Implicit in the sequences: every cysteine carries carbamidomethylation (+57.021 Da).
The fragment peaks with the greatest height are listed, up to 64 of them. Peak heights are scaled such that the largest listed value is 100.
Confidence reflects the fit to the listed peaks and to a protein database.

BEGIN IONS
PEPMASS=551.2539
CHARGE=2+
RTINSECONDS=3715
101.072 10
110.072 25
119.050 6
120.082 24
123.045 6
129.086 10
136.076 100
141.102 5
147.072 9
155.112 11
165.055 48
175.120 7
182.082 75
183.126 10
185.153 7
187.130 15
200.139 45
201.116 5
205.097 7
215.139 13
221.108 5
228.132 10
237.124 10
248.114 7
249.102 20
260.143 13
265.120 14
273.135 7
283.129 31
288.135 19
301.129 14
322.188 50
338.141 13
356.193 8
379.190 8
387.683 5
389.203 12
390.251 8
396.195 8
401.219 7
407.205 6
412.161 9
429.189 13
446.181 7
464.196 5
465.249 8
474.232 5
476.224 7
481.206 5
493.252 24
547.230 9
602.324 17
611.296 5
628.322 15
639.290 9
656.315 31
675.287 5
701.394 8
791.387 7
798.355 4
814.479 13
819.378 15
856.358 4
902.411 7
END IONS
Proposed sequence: NLQHYYTY
Probability correct: 99%
Mods: none; Calculated monoisotopic mass: 1100.4927 Da; Mass error: +0.5 ppm; Explained intensity: 50%; Backbone bonds with an ion: 6 of 7; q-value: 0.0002; Precursor neutral mass: 1100.493 Da; Cleavage: one end was not made by the enzyme
Fragment ions: Y immonium at 136.076, y1+ at 182.082, a2+ at 200.139, y2+ at 283.129, b5+ at 656.315, H immonium at 110.072, b4+ at 493.252, a5+ at 628.322, b6+ at 819.378, y2-H2O+ at 265.120, internal HY at 301.129, internal QHY at 429.189, b2+ at 228.132, Q immonium at 101.072, b5-NH3+ at 639.290, b3+ at 356.193, internal HY-CO at 273.135, b7-H2O+ at 902.411, a6+ at 791.387, b4-NH3+ at 476.224, internal HYY at 464.196, y6-H2O+ at 856.358

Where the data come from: Organism(s): Homo sapiens. Conditions of this sample: material: saliva. The sample was digested using trypsin. Recorded on Q Exactive.